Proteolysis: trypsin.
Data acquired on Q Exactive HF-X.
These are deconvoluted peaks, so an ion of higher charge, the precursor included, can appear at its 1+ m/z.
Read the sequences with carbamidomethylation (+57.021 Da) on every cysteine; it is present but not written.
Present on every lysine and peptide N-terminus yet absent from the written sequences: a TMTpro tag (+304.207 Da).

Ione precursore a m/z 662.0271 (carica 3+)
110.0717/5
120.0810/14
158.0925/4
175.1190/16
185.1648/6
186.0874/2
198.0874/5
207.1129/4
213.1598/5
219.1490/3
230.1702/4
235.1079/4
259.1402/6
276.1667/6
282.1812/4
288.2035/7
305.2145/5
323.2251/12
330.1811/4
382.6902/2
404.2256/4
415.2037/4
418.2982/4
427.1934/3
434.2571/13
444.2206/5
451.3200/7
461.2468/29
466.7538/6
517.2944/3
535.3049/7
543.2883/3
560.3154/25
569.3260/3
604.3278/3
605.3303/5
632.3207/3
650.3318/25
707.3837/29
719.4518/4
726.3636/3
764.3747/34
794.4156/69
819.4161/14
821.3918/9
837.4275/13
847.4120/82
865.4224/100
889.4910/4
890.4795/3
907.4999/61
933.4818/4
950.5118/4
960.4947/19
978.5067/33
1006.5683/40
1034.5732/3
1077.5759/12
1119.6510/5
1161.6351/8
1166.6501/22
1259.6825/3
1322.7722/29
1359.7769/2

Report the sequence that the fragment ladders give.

Neutral mass 1983.059 Da (precursor m/z 662.0271, 3+).

y series, read from the C-terminus, starting from water plus a proton (19.018):
y1 175.1190: +156.1012 = R
y2 276.1667: +101.0477 = T
y3 404.2256: +128.0589 = Q
y4 461.2468: +57.0212 = G
y5 560.3154: +99.0686 = V
y6 707.3837: +147.0683 = F
y7 794.4156: +87.0319 = S
y8 907.4999: +113.0843 = L/I
y9 1006.5683: +99.0684 = V
y10 1119.6510: +113.0827 = L/I
Going from the last y ion to the whole peptide (MH+): 864.42 = residues not identified by this step

Start at 1.007 (a proton) and follow the b series from the N-terminus:
b1 434.2571: +433.2498 = E with the terminal +304.21
b2 535.3049: +101.0478 = T
b3 650.3318: +115.0269 = D
b4 764.3747: +114.0429 = N
b5 865.4224: +101.0477 = T
b6 978.5067: +113.0843 = L/I
b7 1077.5759: +99.0692 = V

The matched peptide reads ETDNTLVLSFVGQTR and has a calculated mass of 1983.060 Da. Note that the steps do not separate L from I.

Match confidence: firm, 99%
Peaks accounted for:
120.08: imm F
158.09: y1-NH3
175.12: y1
185.16: LV-CO internal
186.09: GQ internal
207.11: SF-CO internal
213.16: LV internal
235.11: SF internal
259.14: y2-NH3
276.17: y2
305.21: intact tag
404.23: y3
434.26: b1
444.22: y4-NH3
461.25: y4
517.29: b2-H2O
535.30: b2
543.29: y5-NH3
560.32: y5
632.32: b3-H2O
650.33: b3
707.38: y6
764.37: b4
794.42: y7
837.43: a5
847.41: b5-H2O
865.42: b5
889.49: y8-H2O
890.48: y8-NH3
907.50: y8
950.51: a6
960.49: b6-H2O
978.51: b6
1006.57: y9
1077.58: b7
1119.65: y10
1259.68: b9-H2O